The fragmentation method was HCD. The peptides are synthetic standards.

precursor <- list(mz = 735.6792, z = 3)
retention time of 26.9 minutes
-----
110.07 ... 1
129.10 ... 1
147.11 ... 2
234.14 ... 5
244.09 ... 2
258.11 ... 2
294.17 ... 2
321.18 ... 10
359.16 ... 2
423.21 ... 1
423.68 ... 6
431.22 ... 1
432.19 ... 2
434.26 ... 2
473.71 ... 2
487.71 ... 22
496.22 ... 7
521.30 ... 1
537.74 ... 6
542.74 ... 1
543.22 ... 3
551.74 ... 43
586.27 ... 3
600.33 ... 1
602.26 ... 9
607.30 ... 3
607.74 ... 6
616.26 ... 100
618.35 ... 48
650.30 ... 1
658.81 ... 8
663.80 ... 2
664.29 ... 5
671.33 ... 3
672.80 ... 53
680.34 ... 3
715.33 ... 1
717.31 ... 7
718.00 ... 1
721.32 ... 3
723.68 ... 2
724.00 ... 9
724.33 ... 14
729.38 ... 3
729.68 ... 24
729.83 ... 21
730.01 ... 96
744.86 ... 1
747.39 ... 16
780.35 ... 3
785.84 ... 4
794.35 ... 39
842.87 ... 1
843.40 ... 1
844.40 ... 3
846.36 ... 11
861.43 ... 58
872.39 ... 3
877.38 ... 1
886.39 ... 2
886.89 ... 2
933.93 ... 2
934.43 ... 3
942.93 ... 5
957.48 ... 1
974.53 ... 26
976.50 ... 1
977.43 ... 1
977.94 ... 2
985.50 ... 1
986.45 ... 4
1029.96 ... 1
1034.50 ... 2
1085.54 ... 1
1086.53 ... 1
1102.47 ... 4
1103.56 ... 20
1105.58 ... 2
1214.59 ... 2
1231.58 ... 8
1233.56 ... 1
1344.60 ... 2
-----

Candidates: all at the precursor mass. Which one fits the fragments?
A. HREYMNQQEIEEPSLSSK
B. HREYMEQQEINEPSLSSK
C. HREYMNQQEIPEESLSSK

B, which is HREYMEQQEINEPSLSSK. Matched ions (b and y): 21 for A, 33 for B and 17 for C.

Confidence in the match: confident, 99%
Interpreted peaks: 616.26: b9^2+; 730.01: prec-NH3^3+; 861.43: y8; 672.80: b10^2+; 618.35: y6; 551.74: b8^2+; 794.35: b12^2+; 729.68: prec-H2O^3+; 487.71: b7^2+; 729.83: b11^2+; 1103.56: y10; 747.39: y7; 846.36: b6; 321.18: y3; 717.31: b5; 423.68: b6^2+; 942.93: b15^2+; 664.29: b10-NH3^2+; 234.14: y2; 986.45: b16^2+; 785.84: b12-NH3^2+; 1102.47: b8; 680.34: y12^2+; 671.33: y12-H2O^2+; 934.43: b15-H2O^2+ 13C; 607.30: y11-H2O^2+; 586.27: b4; 729.38: y7-H2O; 543.22: b8-NH3^2+; 844.40: y8-NH3; 933.93: b15-H2O^2+; 1344.60: b10; 663.80: b10-H2O^2+; 434.26: y4; 147.11: y1; 1214.59: y11-NH3; 886.89: b14^2+ 13C; 294.17: b2; 359.16: b5^2+; 977.94: b16-NH3^2+; 244.09: int. NE; 258.11: int. EQ; 886.39: b14^2+; 1034.50: y17^2+; 110.07: immonium H; 957.48: y9-NH3; 521.30: y5; 1086.53: y10-NH3; 877.38: b14-H2O^2+; 1085.54: y10-H2O; 431.22: y8^2+; 744.86: y13^2+; 842.87: b13^2+; 1029.96: b17^2+; 977.43: b16-H2O^2+; 600.33: y6-H2O; 129.10: y1-H2O; 423.21: b3; 542.74: b8-H2O^2+